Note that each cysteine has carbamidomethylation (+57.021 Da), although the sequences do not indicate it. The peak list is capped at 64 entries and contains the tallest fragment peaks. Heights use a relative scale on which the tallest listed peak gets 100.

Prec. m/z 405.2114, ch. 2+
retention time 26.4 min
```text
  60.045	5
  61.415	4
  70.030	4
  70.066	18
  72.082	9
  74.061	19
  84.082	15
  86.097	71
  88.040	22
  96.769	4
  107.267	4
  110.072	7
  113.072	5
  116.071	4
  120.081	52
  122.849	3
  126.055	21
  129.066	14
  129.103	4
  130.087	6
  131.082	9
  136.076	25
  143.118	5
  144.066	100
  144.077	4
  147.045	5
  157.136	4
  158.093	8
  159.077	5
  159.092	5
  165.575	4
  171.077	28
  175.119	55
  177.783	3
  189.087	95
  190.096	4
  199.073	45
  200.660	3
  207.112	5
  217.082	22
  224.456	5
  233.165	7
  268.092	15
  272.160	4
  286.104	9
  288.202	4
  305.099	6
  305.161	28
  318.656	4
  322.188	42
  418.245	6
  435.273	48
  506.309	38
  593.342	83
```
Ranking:
1. DTSALFR - 0.99
PTMs: none | Molecular formula: C35H56N10O12 | Precursor error: +0.4 ppm | Matched intensity: 65% | Backbone bonds with an ion: 5 of 6 | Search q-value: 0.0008 | Source protein: Deoxyhypusine hydroxylase (LIA1, A0A8S9A426) | Organism: Sordaria macrospora
Ions assigned:
```text
  60.045	5 [imm S]
  61.415	4 [?]
  70.030	4 [?]
  70.066	18 [?]
  72.082	9 [?]
  74.061	19 [imm T]
  84.082	15 [?]
  86.097	71 [imm L/I]
  88.040	22 [a_1]
  96.769	4 [?]
  107.267	4 [?]
  110.072	7 [?]
  113.072	5 [?]
  116.071	4 [?]
  120.081	52 [imm F]
  122.849	3 [?]
  126.055	21 [?]
  129.066	14 [?]
  129.103	4 [?]
  130.087	6 [?]
  131.082	9 [int. SA-CO]
  136.076	25 [?]
  143.118	5 [?]
  144.066	100 [?]
  144.077	4 [?]
  147.045	5 [?]
  157.136	4 [?]
  158.093	8 [y_1-NH3]
  159.077	5 [int. SA]
  159.092	5 [?]
  165.575	4 [?]
  171.077	28 [?]
  175.119	55 [y_1]
  177.783	3 [?]
  189.087	95 [a_2]
  190.096	4 [?]
  199.073	45 [b_2-H2O]
  200.660	3 [?]
  207.112	5 [?]
  217.082	22 [b_2]
  224.456	5 [?]
  233.165	7 [?]
  268.092	15 [?]
  272.160	4 [int. SAL]
  286.104	9 [b_3-H2O]
  288.202	4 [?]
  305.099	6 [?]
  305.161	28 [y_2-NH3]
  318.656	4 [?]
  322.188	42 [y_2]
  418.245	6 [y_3-NH3]
  435.273	48 [y_3]
  506.309	38 [y_4]
  593.342	83 [y_5]
```

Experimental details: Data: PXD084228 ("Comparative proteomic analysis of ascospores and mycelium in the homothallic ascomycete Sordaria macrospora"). In terms of species, the sample is from Sordaria macrospora. Proteolytic enzyme: trypsin. The peptide ions were fragmented by HCD; the mass spectrometer was Q Exactive HF.